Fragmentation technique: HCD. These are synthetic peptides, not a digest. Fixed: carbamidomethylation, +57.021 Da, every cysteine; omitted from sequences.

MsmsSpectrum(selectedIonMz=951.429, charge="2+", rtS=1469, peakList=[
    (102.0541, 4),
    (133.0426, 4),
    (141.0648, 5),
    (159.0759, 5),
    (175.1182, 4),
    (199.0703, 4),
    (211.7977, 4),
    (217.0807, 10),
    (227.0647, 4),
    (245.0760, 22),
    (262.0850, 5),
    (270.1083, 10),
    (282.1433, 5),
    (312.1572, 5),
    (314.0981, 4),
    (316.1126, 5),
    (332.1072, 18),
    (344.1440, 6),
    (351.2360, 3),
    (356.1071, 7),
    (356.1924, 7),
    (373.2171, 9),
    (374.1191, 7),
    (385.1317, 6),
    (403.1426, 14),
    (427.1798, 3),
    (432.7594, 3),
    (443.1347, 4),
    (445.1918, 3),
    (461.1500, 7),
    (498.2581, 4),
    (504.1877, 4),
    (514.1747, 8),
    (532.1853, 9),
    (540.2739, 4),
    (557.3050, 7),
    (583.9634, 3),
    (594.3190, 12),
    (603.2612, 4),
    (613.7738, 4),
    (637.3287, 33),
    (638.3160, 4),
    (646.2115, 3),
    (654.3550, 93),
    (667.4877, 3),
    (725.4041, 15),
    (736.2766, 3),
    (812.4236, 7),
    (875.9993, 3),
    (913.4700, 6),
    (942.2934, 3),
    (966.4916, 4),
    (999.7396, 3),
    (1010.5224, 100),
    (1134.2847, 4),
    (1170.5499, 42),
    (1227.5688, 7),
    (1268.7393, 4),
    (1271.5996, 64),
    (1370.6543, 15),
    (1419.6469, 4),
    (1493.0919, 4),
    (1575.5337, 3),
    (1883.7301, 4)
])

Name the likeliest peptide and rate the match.
ASEDEVTCPTSAPPSPTR
Match confidence: secure, 99%

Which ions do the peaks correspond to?
m/z 102.0541: imm E
m/z 133.0426: imm C(cam)
m/z 141.0648: b2-H2O+
m/z 159.0759: b2+
m/z 175.1182: y1+
m/z 199.0703: int SE-H2O
m/z 217.0807: int SE
m/z 227.0647: int ED-H2O
m/z 245.0760: int ED
m/z 262.0850: int TC
m/z 270.1083: b3-H2O+
m/z 282.1433: int PPS
m/z 314.0981: int SED-H2O
m/z 332.1072: int SED
m/z 344.1440: int DEV
m/z 356.1071: int EDE-H2O
m/z 356.1924: y3-NH3+
m/z 373.2171: y3+
m/z 374.1191: int EDE
m/z 385.1317: b4-H2O+
m/z 403.1426: b4+
m/z 445.1918: int DEVT
m/z 461.1500: int SEDE
m/z 504.1877: a5+
m/z 514.1747: b5-H2O+
m/z 532.1853: b5+
m/z 540.2739: y5-NH3+
m/z 557.3050: y5+
m/z 637.3287: y6-NH3+
m/z 654.3550: y6+
m/z 812.4236: y8+
m/z 913.4700: y9+
m/z 1010.5224: y10+
m/z 1170.5499: y11+
m/z 1271.5996: y12+
m/z 1370.6543: y13+